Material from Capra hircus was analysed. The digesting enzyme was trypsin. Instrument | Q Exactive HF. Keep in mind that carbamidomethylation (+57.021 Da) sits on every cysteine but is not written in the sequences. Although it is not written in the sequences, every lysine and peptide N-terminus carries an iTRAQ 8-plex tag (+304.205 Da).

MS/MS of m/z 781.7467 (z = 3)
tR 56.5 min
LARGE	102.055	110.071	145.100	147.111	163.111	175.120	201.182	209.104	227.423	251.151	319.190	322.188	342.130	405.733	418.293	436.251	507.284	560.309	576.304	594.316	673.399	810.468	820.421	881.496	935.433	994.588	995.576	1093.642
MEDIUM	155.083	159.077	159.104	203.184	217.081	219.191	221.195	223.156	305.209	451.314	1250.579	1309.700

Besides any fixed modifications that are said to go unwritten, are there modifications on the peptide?
No, none to report.

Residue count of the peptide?
It contains 19 residues.

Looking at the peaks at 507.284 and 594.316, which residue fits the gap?
For a gap of 87.032, the match is serine (S), with residue mass 87.032.

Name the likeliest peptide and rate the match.
MASPEDVSEVLAHIGTNLR
Confidence: 99%

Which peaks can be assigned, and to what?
{"y1 +R": 175.120, "y5": 560.309, "y6 +I": 673.399, "y7 +H": 810.468, "y7^2": 405.733, "y8 +A": 881.496, "y9 +L": 994.588, "y10 +V": 1093.642, "y12 +SE": 1309.700, "b1 +M": 436.251, "b2 +A": 507.284, "b3 +S": 594.316, "b5 +PE": 820.421, "b6 +D": 935.433, "b9 +VSE": 1250.579, "b3-H2O": 576.304, "int AS": 159.077, "int AH": 209.104, "int SE": 217.081, "int HI-CO": 223.156, "int HI": 251.151, "int LAH": 322.188, "int PED": 342.130, "immonium E": 102.055, "immonium H": 110.071, "intact tag": 305.209}

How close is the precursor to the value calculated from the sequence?
Against the calculated m/z of 781.7475, the error is -1.0 ppm.

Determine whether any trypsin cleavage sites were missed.
Missed sites: 0.

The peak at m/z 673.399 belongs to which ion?
It is y6 at m/z 673.399: the last 6 residues (IGTNLR), charge 1+.